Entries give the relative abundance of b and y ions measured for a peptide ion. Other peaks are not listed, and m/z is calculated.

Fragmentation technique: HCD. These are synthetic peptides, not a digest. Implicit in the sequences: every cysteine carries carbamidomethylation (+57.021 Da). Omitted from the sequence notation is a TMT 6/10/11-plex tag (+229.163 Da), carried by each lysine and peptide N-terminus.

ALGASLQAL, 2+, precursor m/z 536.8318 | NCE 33
-----
132.102 / 15 y1
203.139 / 22 y2
301.207 / 7 b1
414.291 / 2 b2
542.350 / 25 b4
629.382 / 100 b5
742.466 / 41 b6
870.525 / 26 b7
941.562 / 5 b8
-----

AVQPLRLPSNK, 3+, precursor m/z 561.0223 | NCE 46
-----
301.207 / 61 b1
337.705 / 3 y4++
376.276 / 18 y1
400.276 / 67 b2
447.790 / 11 b6++
472.298 / 1 y6++
490.319 / 16 y2
528.334 / 100 b3
577.351 / 26 y3
625.387 / 3 b4
674.403 / 42 y4
690.930 / 1 y10++
738.471 / 9 b5
787.488 / 7 y5
1153.725 / 2 y8
-----

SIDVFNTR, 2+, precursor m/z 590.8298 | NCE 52
-----
175.119 / 33 y1
276.167 / 7 y2
317.202 / 27 b1
390.210 / 4 y3
430.286 / 12 b2
537.278 / 4 y4
545.313 / 100 b3
636.346 / 14 y5
644.382 / 10 b4
751.373 / 2 y6
791.450 / 1 b5
-----

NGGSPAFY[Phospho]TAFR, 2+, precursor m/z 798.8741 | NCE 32
-----
175.119 / 100 y1
322.187 / 26 y2
344.213 / 54 b1
393.224 / 16 y3
401.235 / 22 b2
458.256 / 41 b3
494.272 / 9 y4
545.288 / 96 b4
713.378 / 57 b6
860.446 / 46 b7
884.370 / 16 y6
955.407 / 13 y7
1052.460 / 82 y8
1103.476 / 16 b8
1139.492 / 22 y9
1196.514 / 20 y10
1204.524 / 10 b9
1253.535 / 31 y11
1275.561 / 25 b10
1422.629 / 35 b11
-----

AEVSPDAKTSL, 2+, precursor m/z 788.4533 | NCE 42
-----
301.207 / 39 b1
430.250 / 100 b2
529.318 / 37 b3
616.350 / 32 b4
628.866 / 8 b8++
677.440 / 9 y4
679.390 / 3 b9++
722.906 / 2 b10++
748.477 / 27 y5
828.430 / 28 b6
863.504 / 2 y6
899.467 / 6 b7
960.556 / 16 y7
1047.588 / 9 y8
1146.657 / 3 y9
1275.699 / 2 y10
-----

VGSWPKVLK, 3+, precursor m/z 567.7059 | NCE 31
-----
329.239 / 34 b1
376.276 / 23 y1
386.260 / 8 b2
473.292 / 15 b3
489.360 / 24 y2
521.873 / 94 y5++
557.345 / 33 b6++
588.428 / 18 y3
606.879 / 35 b7++
614.913 / 21 y6++
658.429 / 12 y7++
659.371 / 33 b4
663.421 / 25 b8++
686.939 / 100 y8++
945.686 / 2 y4
1042.739 / 9 y5
1315.850 / 2 y7
-----

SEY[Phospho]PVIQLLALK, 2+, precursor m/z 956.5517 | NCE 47
-----
317.202 / 48 b1
376.276 / 56 y1
446.245 / 100 b2
489.360 / 18 y2
560.397 / 23 y3
673.481 / 11 y4
689.274 / 55 b3
786.327 / 10 b4
786.565 / 7 y5
885.396 / 31 b5
998.480 / 14 b6
1126.538 / 8 b7
-----

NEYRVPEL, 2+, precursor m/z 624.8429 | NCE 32
-----
132.102 / 3 y1
344.213 / 14 b1
358.197 / 69 y3
396.714 / 100 b4++
446.248 / 41 b5++
457.266 / 9 y4
473.256 / 67 b2
494.774 / 8 b6++
559.296 / 75 b7++
613.367 / 4 y5
636.319 / 11 b3
776.430 / 59 y6
792.420 / 11 b4
891.489 / 6 b5
905.473 / 12 y7
-----

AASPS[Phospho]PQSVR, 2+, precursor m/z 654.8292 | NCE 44
-----
175.119 / 82 y1
274.187 / 15 y2
301.207 / 57 b1
361.219 / 16 y3
372.244 / 62 b2
459.276 / 100 b3
586.331 / 70 y5
-----

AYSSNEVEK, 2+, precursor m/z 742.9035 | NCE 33
-----
301.207 / 93 b1
376.276 / 100 y1
464.271 / 66 b2
505.318 / 63 y2
604.387 / 19 y3
752.378 / 24 b5
847.472 / 23 y5
881.420 / 66 b6
980.489 / 32 b7
1021.536 / 52 y7
1109.531 / 58 b8
1184.600 / 65 y8
-----

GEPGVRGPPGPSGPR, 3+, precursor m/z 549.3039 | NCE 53
-----
175.119 / 27 y1
257.143 / 3 y5++
272.172 / 10 y2
287.192 / 32 b1
329.193 / 9 y3
334.180 / 4 y7++
382.706 / 2 y8++
413.243 / 9 b6++
416.234 / 100 b2
441.753 / 16 b7++
490.280 / 5 b8++
513.287 / 27 b3
538.802 / 3 y11++
567.312 / 16 y12++
570.299 / 86 y6
615.839 / 9 y13++
659.359 / 1 b12++
667.352 / 41 y7
669.377 / 12 b5
764.405 / 14 y8
821.426 / 22 y9
977.528 / 3 y10
1133.617 / 1 y12
-----

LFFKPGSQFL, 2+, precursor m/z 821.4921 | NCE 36
-----
132.102 / 5 y1
279.170 / 9 y2
343.254 / 100 b1
490.323 / 64 b2
546.354 / 3 b5++
574.865 / 16 b6++
618.381 / 36 b7++
637.391 / 33 b3
648.335 / 58 y6
682.411 / 66 b8++
755.945 / 24 b9++
994.649 / 20 b4
1005.593 / 19 y7
1152.661 / 12 y8
1235.755 / 3 b7
1299.730 / 18 y9
-----